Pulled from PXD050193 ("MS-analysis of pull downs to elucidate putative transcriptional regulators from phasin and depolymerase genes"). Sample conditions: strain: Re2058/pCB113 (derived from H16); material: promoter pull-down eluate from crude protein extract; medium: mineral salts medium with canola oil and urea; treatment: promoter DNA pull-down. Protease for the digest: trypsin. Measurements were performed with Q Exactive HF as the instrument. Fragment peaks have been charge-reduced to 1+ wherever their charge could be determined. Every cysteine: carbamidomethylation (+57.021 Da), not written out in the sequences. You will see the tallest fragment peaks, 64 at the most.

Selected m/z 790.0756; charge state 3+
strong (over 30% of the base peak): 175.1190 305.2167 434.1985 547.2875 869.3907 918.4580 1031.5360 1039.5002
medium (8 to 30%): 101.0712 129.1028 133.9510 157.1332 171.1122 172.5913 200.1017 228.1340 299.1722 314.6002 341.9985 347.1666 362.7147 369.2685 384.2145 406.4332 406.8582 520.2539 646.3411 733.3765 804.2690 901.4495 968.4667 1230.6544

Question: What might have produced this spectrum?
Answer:
- KDVNPDEAVAVGAAIQGSVLSGDR | 99%

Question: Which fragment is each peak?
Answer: 101.0712 (imm(Q)); 171.1122 (AV internal); 175.1190 (y1); 200.1017 (GAA internal); 228.1340 (AVG internal); 299.1722 (IQG internal); 347.1666 (y3); 434.1985 (y4); 520.2539 (b10^2); 547.2875 (y5); 646.3411 (y6); 733.3765 (y7); 869.3907 (b8); 901.4495 (y9-NH3); 918.4580 (y9); 968.4667 (b9); 1031.5360 (y10); 1039.5002 (b10); 1230.6544 (y13)

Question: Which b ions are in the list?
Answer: b8, b9 and b10.

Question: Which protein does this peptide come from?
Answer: Chaperone protein DnaK (dnaK, Q0K757), residues 364 to 387.